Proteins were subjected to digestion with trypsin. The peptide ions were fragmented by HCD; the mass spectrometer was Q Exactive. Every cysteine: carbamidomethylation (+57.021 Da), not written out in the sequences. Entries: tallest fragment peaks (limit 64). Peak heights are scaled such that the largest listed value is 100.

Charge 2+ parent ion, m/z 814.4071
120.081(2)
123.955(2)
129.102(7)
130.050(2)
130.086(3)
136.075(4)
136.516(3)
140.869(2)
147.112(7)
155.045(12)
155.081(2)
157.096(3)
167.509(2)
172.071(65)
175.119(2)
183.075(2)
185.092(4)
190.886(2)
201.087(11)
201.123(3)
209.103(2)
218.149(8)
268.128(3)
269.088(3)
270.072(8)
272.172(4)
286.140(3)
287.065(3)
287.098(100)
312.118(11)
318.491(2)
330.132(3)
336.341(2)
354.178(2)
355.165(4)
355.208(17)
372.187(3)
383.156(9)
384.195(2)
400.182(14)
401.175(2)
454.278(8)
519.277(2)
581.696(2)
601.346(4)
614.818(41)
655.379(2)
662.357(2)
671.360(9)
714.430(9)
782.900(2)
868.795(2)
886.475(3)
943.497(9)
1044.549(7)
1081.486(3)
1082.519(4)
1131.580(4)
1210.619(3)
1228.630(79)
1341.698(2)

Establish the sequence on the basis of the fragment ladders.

The precursor's neutral mass is 1626.800 Da, given m/z 814.4071 and charge 2+.

y ions read from the C-terminal end; the starting point is water plus a proton (19.018):
y1 147.112: +128.094 = K
y2 218.149: +71.037 = A
y3 355.208: +137.059 = H
y4 454.278: +99.070 = V
y5 601.346: +147.068 = F
y6 714.430: +113.084 = L/I
y8 886.475: +172.045 = maybe D + G; order not shown
y9 943.497: +57.022 = G
y10 1044.549: +101.052 = T
y11 1131.580: +87.031 = S
y12 1228.630: +97.050 = P
From: last y ion; to: whole peptide (MH+); difference: 399.18 = an open gap

b series, N-terminal residue first, counted from a proton (1.007):
b2 172.071: +171.064 = maybe G + N; order not shown
b3 287.098: +115.027 = D
b4 400.182: +113.084 = L/I

From these steps alone: [gap 171.064]DLPSTG[gap 172.045]LFVHAK. L stands for leucine or isoleucine, which have the same mass.

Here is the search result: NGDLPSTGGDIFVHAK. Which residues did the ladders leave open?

The gap of 171.064 is NG, calculated 171.064.
The gap of 172.045 is GD, calculated 172.048.
The peptide's calculated mass is 1626.800 Da.

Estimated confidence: very high, 99%
Fragment assignments: 147.112: y1; 218.149: y2; 355.208: y3; 454.278: y4; 601.346: y5; 714.430: y6; 886.475: y8; 943.497: y9; 1044.549: y10; 1131.580: y11; 1228.630: y12; 614.818: y12²⁺; 671.360: y13²⁺; 172.071: b2; 287.098: b3; 400.182: b4; 129.102: y1-H2O; 130.086: y1-NH3; 201.123: y2-NH3; 1210.619: y12-H2O; 662.357: y13-H2O²⁺; 155.045: b2-NH3; 269.088: b3-H2O; 270.072: b3-NH3; 383.156: b4-NH3; 372.187: a4; 157.096: PS-CO internal; 185.092: PS internal; 209.103: HA internal; 286.140: GDL internal; 120.081: imm(F)